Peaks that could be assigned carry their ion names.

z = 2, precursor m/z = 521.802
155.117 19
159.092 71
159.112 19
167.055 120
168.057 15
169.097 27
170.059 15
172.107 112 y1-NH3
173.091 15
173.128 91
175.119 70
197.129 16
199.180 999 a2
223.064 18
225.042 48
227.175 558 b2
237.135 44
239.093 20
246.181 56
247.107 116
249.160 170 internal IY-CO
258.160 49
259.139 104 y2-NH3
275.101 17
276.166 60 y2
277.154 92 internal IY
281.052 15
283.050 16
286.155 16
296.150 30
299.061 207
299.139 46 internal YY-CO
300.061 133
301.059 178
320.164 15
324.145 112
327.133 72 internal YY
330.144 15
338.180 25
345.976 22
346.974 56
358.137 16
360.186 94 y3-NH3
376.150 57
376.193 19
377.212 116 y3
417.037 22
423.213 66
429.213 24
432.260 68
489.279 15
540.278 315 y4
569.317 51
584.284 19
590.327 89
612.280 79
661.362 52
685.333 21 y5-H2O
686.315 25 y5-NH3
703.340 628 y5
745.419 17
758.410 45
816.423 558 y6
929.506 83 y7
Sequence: LLIYYTSR(+14.02) [highly likely]
Mods: methylation on R8
Molecular formula: C50H79N11O13
Monoisotopic mass: 1041.5859 Da
Intensity explained: 64%
Bonds covered: 6 of 7
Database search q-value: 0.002
Precursor neutral mass: 1041.589 Da
Residues the ladder does not order: S7-R8

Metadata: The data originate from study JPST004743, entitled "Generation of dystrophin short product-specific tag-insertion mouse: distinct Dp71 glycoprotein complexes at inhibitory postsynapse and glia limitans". The sample is from Mus musculus. The protein sample was treated with trypsin for digestion. Fragmentation by HCD; spectra measured on Q Exactive.